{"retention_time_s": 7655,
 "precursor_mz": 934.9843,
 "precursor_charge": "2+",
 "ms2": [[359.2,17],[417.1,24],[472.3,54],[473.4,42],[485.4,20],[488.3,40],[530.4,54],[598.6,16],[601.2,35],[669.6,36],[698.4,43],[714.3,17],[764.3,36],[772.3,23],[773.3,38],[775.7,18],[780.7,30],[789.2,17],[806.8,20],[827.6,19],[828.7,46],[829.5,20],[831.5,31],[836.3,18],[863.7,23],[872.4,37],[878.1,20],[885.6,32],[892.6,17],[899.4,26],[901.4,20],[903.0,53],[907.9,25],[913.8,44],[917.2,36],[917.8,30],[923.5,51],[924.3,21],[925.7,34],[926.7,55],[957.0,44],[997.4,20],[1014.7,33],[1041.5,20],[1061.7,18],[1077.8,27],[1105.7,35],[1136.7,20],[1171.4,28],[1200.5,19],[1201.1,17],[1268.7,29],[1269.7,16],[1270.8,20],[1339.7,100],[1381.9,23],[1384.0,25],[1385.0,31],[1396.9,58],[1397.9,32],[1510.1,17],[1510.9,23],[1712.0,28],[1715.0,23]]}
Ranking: {"[+229.1629]-EELYNQAFDEIIR": 0.99}
Modified residues: a TMT 6/10/11-plex tag on the N-terminus
Calculated mass: 1867.9519 Da
Error: +1.2 ppm
Share of listed intensity explained: 25%
Neutral mass: 1867.954 Da
Residues whose order the peaks leave open: N5-Q6, F8-D9, E10-R13
Peaks accounted for:
b1 359.2
b2 488.3
y4 530.4
b3 601.2
b4 764.3
y7 863.7
prec-H2O^2+ 925.7
b7 1077.8
y9 1105.7
y10 1268.7
y10 M+1 1269.7
b9 1339.7
y11 1381.9
y12 1510.9

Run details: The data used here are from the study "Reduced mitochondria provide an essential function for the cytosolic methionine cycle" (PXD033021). In terms of species, the sample is from Paratrimastix pyriformis. Recorded for this sample: material: cells; tmt channels: differential centrifugation subcellular fractions (LOPIT). Proteins were subjected to digestion with trypsin. Recorded with CID fragmentation (instrument: Orbitrap Fusion). Fragments were measured at unit resolution, so match them within 0.5 m/z.